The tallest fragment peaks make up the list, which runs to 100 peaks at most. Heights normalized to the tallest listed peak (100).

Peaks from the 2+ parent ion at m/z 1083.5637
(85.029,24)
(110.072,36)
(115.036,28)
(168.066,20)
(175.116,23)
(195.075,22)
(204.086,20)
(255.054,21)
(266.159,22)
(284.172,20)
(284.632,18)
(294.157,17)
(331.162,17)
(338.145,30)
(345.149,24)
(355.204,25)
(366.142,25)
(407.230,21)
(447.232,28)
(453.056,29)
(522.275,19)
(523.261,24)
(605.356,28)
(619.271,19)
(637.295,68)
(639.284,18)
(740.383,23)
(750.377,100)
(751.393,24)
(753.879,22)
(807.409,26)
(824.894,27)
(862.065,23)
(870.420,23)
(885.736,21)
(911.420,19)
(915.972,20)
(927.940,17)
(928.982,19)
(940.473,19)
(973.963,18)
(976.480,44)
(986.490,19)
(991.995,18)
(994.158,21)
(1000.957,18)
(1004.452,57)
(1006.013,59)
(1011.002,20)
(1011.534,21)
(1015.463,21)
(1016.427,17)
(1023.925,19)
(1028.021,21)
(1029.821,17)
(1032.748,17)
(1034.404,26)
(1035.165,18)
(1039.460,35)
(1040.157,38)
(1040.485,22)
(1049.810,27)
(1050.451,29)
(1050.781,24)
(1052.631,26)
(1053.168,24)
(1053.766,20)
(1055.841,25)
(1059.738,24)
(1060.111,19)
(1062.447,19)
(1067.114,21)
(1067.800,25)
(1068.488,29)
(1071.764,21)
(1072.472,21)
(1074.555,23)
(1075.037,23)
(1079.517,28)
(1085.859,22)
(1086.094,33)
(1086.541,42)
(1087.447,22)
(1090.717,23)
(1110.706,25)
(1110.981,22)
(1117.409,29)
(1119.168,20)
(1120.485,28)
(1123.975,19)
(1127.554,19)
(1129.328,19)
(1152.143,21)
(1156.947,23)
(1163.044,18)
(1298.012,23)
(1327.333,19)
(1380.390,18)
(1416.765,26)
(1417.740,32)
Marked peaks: immonium H 110.072; a3 266.159; y2 284.172; b3 294.157; y3 355.204; b5 522.275; y5 605.356; b6 637.295; b7 750.377; y7 807.409; precursor-H2O^2 1074.555; precursor-NH3^2 1075.037; y14 1416.765
Peptide candidates:
  VGHLDDLPGALSALSDLHAHK, probability 0.70
  something unlisted, probability 0.30

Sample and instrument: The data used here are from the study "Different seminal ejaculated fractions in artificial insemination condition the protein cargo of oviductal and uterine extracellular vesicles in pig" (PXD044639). Organism of origin: Sus scrofa domesticus. Sows were inseminated with one of three cumulative boar ejaculate fractions (F1 sperm-rich fraction; F2 F1 plus intermediate fraction; F3 F2 plus post-sperm-rich fraction) or left non-inseminated as controls, with five sows per group. Six days later, extracellular vesicles were isolated from oviductal and uterine flushings and their protein cargo was profiled. These runs appear to be oviductal samples, with the four groups coded A–D. Oviductal flushing EVs isolated by serial ultracentrifugation; in-solution trypsin digestion with ProteaseMax, DTT/IAA; AdvanceBio Peptide Mapping C18 column, 0–40% acetonitrile gradient; Agilent 6550 Q-TOF, positive ESI, auto MS/MS. Sample details: strain: Large White x Landrace crossbred sows; time: day 6 after onset of estrus or insemination; method: Agilent 6550 Q-TOF, reversed-phase C18, positive ESI, auto MS/MS. Proteolysis was carried out with trypsin. Method used for fragmentation: CID.